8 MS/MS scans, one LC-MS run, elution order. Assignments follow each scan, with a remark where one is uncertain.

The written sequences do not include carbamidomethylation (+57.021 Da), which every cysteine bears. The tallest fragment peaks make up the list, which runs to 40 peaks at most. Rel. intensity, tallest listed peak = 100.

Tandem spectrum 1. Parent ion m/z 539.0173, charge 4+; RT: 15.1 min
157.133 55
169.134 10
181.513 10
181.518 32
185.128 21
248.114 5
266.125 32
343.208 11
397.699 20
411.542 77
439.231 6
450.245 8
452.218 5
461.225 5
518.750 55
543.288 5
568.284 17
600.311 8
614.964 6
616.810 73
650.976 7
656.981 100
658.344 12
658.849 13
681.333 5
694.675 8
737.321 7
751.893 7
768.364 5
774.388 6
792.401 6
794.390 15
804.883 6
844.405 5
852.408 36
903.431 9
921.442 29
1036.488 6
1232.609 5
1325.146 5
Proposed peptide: ALAGHPASSEPVGGQHGGAEAPR
How sure: firm, 99%
Precursor mass error: -0.4 ppm; Bond coverage: 12 of 22; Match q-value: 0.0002
Explained peaks: a2 157.133, b2 185.128, int QH 266.125, y3 343.208, y8²⁺ 397.699, y13³⁺ 411.542, int PVGGQ 439.231, b5 450.245, b10-H2O²⁺ 452.218, b10²⁺ 461.225, y11²⁺ 518.750, y5 543.288, y12²⁺ 568.284, y6 600.311, y13²⁺ 616.810, y21³⁺ 656.981, y14²⁺ 681.333, y22³⁺ 694.675, y16²⁺ 768.364, b9-H2O 774.388, b9 792.401, y8 794.390, y18²⁺ 852.408, b10-H2O 903.431, b10 921.442, y11 1036.488, y13 1232.609

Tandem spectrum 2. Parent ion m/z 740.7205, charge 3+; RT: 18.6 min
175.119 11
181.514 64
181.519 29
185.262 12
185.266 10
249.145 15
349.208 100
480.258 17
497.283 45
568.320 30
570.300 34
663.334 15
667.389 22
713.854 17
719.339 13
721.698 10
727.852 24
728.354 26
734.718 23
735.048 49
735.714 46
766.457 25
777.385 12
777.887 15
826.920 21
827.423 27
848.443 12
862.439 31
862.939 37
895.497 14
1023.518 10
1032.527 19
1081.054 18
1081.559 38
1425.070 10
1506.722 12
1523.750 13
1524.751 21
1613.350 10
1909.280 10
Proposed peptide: RLVRGDQGQEGEEVVAPPAGR
How sure: good, 90%
Precursor mass error: -0.5 ppm; Bond coverage: 9 of 20; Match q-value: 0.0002
Explained peaks: y1 175.119, y5²⁺ 249.145, b6²⁺ 349.208, y5-NH3 480.258, y5 497.283, y6 568.320, b10²⁺ 570.300, b12²⁺ 663.334, y7 667.389, b13-NH3²⁺ 719.339, b13²⁺ 727.852, b13²⁺+i 728.354, parent-H2O³⁺ 734.718, parent-NH3³⁺ 735.048, y8 766.457, b14²⁺ 777.385, b14²⁺+i 777.887, b15²⁺ 826.920, b15²⁺+i 827.423, b16²⁺ 862.439, b16²⁺+i 862.939, y9 895.497, b20²⁺ 1023.518, y20²⁺ 1032.527, y11 1081.559, y15-NH3 1506.722, y15 1523.750, y15+i 1524.751

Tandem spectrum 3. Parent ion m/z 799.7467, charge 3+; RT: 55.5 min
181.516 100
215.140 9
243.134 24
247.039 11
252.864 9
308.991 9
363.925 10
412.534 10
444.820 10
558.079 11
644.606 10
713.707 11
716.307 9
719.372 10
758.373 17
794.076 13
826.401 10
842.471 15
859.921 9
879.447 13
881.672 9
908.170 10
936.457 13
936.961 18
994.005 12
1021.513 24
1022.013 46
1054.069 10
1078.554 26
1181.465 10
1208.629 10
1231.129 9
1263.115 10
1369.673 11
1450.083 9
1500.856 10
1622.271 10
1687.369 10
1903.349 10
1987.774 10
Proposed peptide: LELGLDGLAGSGGDGDKPLTEVQR
How sure: tentative, 60%
Alternatives: another sequence or form [tentative, 40%]
Explained peaks: a2 215.140, b2 243.134, y15²⁺ 758.373, parent-NH3³⁺ 794.076, y7 842.471, y19²⁺ 936.457, y19²⁺+i 936.961, y21²⁺ 1021.513, y21²⁺+i 1022.013

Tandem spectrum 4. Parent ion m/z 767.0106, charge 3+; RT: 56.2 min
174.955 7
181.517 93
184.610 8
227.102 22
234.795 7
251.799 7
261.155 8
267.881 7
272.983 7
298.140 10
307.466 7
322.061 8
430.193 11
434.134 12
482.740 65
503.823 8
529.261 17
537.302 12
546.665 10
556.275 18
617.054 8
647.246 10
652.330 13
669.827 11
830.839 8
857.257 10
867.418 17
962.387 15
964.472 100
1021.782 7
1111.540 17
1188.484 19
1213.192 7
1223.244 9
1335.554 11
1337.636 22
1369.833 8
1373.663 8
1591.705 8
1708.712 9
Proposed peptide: DSINVGCDTPEFPSQDYINK
How sure: good, 90%
Precursor mass error: -0.5 ppm; Bond coverage: 9 of 19; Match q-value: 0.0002
Explained peaks: int PE 227.102, y2 261.155, b3-H2O 298.140, b4 430.193, int GCDT 434.134, y8²⁺ 482.740, b5 529.261, y4 537.302, y9²⁺ 556.275, y5 652.330, y7 867.418, b9 962.387, y8 964.472, y9 1111.540, b11 1188.484, b12 1335.554, y11 1337.636

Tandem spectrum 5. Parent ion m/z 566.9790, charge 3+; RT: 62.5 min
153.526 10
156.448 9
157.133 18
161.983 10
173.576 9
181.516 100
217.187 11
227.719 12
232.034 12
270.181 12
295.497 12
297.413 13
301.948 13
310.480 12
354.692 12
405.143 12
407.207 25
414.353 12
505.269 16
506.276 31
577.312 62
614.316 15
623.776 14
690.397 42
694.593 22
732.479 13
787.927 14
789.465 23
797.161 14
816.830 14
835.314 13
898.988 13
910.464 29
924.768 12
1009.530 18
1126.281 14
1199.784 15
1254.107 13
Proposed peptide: DKAPELAGQVLAVMTR
How sure: good, 90%
Precursor mass error: +1.0 ppm; Bond coverage: 5 of 15; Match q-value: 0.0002
Explained peaks: y3 407.207, b10²⁺ 505.269, y4 506.276, y5 577.312, y6 690.397, y7 789.465, b9 910.464, b10 1009.530

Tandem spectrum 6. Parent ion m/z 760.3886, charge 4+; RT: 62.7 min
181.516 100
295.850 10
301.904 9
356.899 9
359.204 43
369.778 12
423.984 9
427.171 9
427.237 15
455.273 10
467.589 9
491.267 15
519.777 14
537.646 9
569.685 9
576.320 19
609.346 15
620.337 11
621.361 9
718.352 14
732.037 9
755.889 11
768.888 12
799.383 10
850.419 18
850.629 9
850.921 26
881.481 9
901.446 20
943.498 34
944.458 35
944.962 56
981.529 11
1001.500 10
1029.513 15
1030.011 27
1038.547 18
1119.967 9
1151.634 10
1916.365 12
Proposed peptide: GLRQPGPFQGISTYTTDYIPKPFDPSR
How sure: good, 90%
Precursor mass error: -1.5 ppm; Bond coverage: 11 of 26; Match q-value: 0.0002
Explained peaks: y3 359.204, b8²⁺ 427.237, b4 455.273, b9²⁺ 491.267, b10²⁺ 519.777, b11²⁺ 576.320, b6 609.346, y6 718.352, parent-H2O⁴⁺ 755.889, y13²⁺ 768.888, y14²⁺ 850.419, y14²⁺+i 850.921, b17-H2O²⁺ 901.446, y8 943.498, y16²⁺ 944.458, y16²⁺+i 944.962, b9 981.529, y18²⁺ 1029.513, y18²⁺+i 1030.011, b10 1038.547, b11 1151.634

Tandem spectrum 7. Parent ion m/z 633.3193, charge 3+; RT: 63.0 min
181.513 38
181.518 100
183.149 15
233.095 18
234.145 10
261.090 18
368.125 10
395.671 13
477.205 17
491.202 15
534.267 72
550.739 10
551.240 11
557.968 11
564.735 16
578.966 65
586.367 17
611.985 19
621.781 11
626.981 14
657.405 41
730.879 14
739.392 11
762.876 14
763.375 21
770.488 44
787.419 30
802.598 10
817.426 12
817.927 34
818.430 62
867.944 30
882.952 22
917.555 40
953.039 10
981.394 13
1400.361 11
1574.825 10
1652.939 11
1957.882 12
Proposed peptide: YPIM(ox)CYHFLAALNLR
How sure: good, 90%
Precursor mass error: -1.0 ppm; Bond coverage: 6 of 14; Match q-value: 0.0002
Explained peaks: b7²⁺ 491.202, b8²⁺ 564.735, y14³⁺ 578.966, y5 586.367, parent-CH4SO³⁺ 611.985, y6 657.405, y12-CH4SO²⁺ 730.879, y12²⁺ 762.876, y12²⁺+i 763.375, y7 770.488, y14²⁺ 867.944, y8 917.555, b7 981.394

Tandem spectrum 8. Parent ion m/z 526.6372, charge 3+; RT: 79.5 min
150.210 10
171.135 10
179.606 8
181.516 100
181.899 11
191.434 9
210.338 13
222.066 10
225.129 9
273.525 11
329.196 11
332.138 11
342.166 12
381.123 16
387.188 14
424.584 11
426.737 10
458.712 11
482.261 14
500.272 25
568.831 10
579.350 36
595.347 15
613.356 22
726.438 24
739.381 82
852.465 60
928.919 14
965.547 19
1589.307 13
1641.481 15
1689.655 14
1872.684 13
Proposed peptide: LSGELLLLCGYVLK
How sure: good, 90%
Precursor mass error: -0.1 ppm; Bond coverage: 6 of 13; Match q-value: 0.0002
Explained peaks: int CGY 381.123, b4 387.188, y7²⁺ 426.737, b5-H2O 482.261, b5 500.272, y5 579.350, b6-H2O 595.347, b6 613.356, b7 726.438, y6 739.381, y7 852.465, y8 965.547

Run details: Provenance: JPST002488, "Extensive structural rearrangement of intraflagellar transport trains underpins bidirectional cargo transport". The sample was obtained from Chlamydomonas reinhardtii. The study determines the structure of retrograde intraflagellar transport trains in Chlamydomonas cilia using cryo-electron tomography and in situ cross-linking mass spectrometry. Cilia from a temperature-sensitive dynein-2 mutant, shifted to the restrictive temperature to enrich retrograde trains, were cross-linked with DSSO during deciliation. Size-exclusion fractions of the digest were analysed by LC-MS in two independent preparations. Experimental condition: strain: CC-4422 (dhc1b-3, mt+); genotype: dhc1b-3 temperature-sensitive dynein-2 heavy chain mutant; material: cilia; treatment: 34 °C for 10 hours, in situ DSSO cross-linking; medium: Tris-acetate-phosphate (TAP); extract: DSSO cross-linked peptides, size exclusion chromatography fraction; fraction: SEC C4. Proteolysis: trypsin. Tandem mass spectra were obtained on Orbitrap Eclipse.